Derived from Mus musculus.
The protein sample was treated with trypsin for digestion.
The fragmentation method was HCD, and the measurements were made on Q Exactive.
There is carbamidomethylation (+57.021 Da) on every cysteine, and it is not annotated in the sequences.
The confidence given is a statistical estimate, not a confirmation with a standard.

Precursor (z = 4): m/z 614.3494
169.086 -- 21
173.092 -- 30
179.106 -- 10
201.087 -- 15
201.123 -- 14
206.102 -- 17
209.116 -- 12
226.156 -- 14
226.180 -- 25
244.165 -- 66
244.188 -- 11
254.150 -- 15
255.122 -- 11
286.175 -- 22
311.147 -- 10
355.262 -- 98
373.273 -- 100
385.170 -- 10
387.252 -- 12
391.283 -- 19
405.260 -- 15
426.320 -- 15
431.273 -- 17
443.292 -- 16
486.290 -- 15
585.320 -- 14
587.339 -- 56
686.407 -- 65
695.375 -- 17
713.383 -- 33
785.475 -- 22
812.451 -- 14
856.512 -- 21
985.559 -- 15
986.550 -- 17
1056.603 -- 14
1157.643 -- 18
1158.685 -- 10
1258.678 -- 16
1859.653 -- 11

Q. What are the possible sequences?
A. TALLDAAGVASLLTTAEAVVTEIPK (prob. 0.99)

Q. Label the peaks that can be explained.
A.
173.092 b_2
201.087 int(AE)
201.123 int(SL)
226.156 y_2-18
244.165 y_2
286.175 b_3
486.290 y_4
585.320 b_6
587.339 y_5
686.407 y_6
695.375 b_8-18
713.383 b_8
785.475 y_7
812.451 b_9
856.512 y_8
985.559 y_9
1056.603 y_10
1157.643 y_11
1258.678 y_12

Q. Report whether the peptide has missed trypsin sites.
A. None were missed.